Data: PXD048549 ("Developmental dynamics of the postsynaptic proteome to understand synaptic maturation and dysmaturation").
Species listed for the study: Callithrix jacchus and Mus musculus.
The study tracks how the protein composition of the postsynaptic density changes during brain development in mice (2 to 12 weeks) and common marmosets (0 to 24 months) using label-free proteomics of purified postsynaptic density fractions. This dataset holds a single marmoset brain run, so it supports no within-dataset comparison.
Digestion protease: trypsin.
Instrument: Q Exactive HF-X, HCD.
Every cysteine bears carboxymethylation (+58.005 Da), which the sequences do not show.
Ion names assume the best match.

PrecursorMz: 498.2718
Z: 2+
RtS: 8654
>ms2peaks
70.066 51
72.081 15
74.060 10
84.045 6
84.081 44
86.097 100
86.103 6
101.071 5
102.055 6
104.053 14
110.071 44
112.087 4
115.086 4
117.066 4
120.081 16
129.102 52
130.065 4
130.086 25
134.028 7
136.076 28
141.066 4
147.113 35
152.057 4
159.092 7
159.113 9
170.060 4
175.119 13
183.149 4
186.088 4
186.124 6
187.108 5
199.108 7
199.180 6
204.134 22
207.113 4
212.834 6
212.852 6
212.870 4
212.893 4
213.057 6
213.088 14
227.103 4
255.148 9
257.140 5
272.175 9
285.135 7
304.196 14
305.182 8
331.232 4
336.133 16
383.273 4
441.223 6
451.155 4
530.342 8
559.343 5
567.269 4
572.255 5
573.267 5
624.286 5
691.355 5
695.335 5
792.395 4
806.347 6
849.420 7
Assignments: 147.113 (y1 +K) | 204.134 (y2 +G) | 305.182 (y3 +T) | 383.273 (b3 +RLL) | 530.342 (b4 +F) | 691.355 (b5 +C) | 792.395 (b6 +T) | 849.420 (b7 +G) | 129.102 (y1-H2O) | 130.086 (y1-NH3) | 186.124 (y2-H2O) | 187.108 (y2-NH3) | 74.060 (imm(T)) | 84.081 (imm(K-NH3)) | 86.097 (imm(L/I)) | 112.087 (imm(R-NH3)) | 120.081 (imm(F))
Assignment: RLLFCTGK
Confidence in the match: 0.50
Alternatives: RLIFCTGK [0.50]
Observed mass: 994.529 Da